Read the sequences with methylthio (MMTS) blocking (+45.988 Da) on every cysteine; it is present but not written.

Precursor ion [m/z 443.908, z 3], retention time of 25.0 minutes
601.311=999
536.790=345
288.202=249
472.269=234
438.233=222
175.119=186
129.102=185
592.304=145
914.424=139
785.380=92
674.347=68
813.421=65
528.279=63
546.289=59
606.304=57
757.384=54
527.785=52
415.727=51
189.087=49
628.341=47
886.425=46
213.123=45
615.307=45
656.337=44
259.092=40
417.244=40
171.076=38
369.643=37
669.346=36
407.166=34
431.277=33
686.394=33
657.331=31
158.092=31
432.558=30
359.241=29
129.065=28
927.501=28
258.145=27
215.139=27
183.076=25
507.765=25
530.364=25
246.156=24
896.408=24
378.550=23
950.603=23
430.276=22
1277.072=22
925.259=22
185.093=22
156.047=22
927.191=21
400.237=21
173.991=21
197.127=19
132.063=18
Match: KEELRQEELR (0.99)
Mods: none
Share of listed intensity explained: 66%
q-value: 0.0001
Observed mass: 1328.702 Da
What each peak is:
601.311=999 [y9(2+)]
536.790=345 [y8(2+)]
288.202=249 [y2]
472.269=234 [y7(2+)]
438.233=222 [parent-NH3(3+)]
175.119=186 [y1]
129.102=185 [?]
592.304=145 [y9-H2O(2+)]
914.424=139 [?]
785.380=92 [?]
674.347=68 [y5]
813.421=65 [y6-NH3]
528.279=63 [y4-H2O]
546.289=59 [y4]
606.304=57 [?]
757.384=54 [?]
527.785=52 [y8-H2O(2+)]
415.727=51 [y6(2+)]
189.087=49 [?]
628.341=47 [?]
886.425=46 [?]
213.123=45 [?]
615.307=45 [?]
656.337=44 [y5-H2O]
259.092=40 [internal EE]
417.244=40 [y3]
171.076=38 [?]
369.643=37 [?]
669.346=36 [?]
407.166=34 [?]
431.277=33 [?]
686.394=33 [?]
657.331=31 [?]
158.092=31 [y1-NH3]
432.558=30 [?]
359.241=29 [?]
129.065=28 [?]
927.501=28 [?]
258.145=27 [b2]
215.139=27 [?]
183.076=25 [?]
507.765=25 [?]
530.364=25 [?]
246.156=24 [?]
896.408=24 [?]
378.550=23 [?]
950.603=23 [?]
430.276=22 [?]
1277.072=22 [?]
925.259=22 [?]
185.093=22 [b3-H2O(2+)]
156.047=22 [?]
927.191=21 [?]
400.237=21 [?]
173.991=21 [?]
197.127=19 [?]
132.063=18 [?]

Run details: The sample was taken from Marchantia polymorpha. Enzymatic digestion was performed using trypsin. Instrument = Orbitrap Exploris 480; fragmentation = HCD.